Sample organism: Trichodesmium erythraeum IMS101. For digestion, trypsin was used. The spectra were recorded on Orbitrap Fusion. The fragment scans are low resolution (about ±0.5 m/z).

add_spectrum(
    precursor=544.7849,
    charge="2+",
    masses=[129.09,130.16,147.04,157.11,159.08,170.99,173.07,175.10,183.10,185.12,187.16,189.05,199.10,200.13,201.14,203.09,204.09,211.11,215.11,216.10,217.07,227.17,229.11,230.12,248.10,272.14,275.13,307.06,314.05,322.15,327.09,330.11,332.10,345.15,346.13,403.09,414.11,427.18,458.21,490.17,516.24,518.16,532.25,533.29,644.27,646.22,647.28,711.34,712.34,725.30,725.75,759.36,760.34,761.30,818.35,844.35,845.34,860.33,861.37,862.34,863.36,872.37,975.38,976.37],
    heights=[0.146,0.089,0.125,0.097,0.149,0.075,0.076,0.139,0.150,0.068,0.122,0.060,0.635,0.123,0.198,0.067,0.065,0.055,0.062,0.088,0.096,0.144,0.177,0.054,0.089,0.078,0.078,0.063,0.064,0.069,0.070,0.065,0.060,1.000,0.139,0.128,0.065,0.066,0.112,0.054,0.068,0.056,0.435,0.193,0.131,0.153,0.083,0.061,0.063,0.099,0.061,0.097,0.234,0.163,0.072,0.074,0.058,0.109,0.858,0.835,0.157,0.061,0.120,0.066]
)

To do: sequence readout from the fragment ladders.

Precursor m/z = 544.7849, charge = 2+, neutral mass = 1087.555 Da.

y ions in order from the C-terminus, measured from water plus a proton (19.018):
y1 147.04: +128.02 = K/Q
y2 248.10: +101.06 = T
y3 345.15: +97.05 = P
y4 458.21: +113.06 = L/I
y5 644.27: +186.06 = W
y6 759.36: +115.09 = D
y7 860.33: +100.97 = T
y8 975.38: +115.05 = D
Final y -> MH+: 113.18 = L/I

b ions in order from the N-terminus, measured from a proton (1.007):
b2 229.11: +228.10 = a mass that would fit D + L/I, or E + V, or M + P, or N + N
b3 330.11: +101.00 = T

The peptide LDTDWIPTK is the match, with a theoretical mass of 1087.555 Da. The mass differences alone cannot distinguish L from I or K from Q.

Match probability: 0.99
What each peak is: 147.04 y1 | 248.10 y2 | 345.15 y3 | 458.21 y4 | 644.27 y5 | 759.36 y6 | 860.33 y7 | 975.38 y8 | 229.11 b2 | 330.11 b3 | 129.09 y1-H2O | 327.09 y3-H2O | 211.11 b2-H2O | 427.18 b4-H2O | 201.14 a2 | 159.08 Imm-W | 976.37 y8 M+1